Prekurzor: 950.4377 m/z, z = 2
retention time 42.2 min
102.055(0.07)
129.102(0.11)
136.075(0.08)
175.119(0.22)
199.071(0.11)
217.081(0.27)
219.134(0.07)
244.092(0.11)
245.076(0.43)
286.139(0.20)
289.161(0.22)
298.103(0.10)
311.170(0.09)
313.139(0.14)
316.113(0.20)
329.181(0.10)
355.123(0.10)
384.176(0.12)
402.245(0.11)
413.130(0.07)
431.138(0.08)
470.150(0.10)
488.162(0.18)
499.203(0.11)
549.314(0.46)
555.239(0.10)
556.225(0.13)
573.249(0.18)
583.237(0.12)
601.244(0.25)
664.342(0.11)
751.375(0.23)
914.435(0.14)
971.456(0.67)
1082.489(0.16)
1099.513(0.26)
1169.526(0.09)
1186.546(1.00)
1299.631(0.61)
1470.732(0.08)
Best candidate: DEADGLLSQGYSDFINR
Probability: 0.99
Modified residues: none
Monoisotopic mass: 1898.8646 Da
Bond coverage: 15 of 16
Taxon: Homo sapiens
Measured neutral mass: 1898.861 Da
Peaks accounted for:
ion	m/z
y(10)	1186.546
y(8)	971.456
y(11)	1299.631
y(4)	549.314
b(2)	245.076
a(2)	217.081
y(9)	1099.513
b(6)	601.244
y(6)	751.375
y(1)	175.119
y(2)	289.161
b(3)	316.113
int. DGL	286.139
a(6)	573.249
b(5)	488.162
y(9)-NH3	1082.489
y(7)	914.435
b(6)-H2O	583.237
y(3)	402.245
y(5)	664.342
int. ADG	244.092
int. LSQ	329.181
b(3)-H2O	298.103
b(5)-H2O	470.150
int. LSQ-H2O	311.170
y(10)-NH3	1169.526
Y immonium	136.075
b(4)	431.138
b(4)-H2O	413.130
E immonium	102.055

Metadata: Sample from Homo sapiens. Conditions of this sample: run type: fraction series; strain: MHCC97H; material: cells; health: hepatocellular carcinoma; method: Q Exactive, data-dependent LC-MS/MS. How were the ions fragmented? By HCD.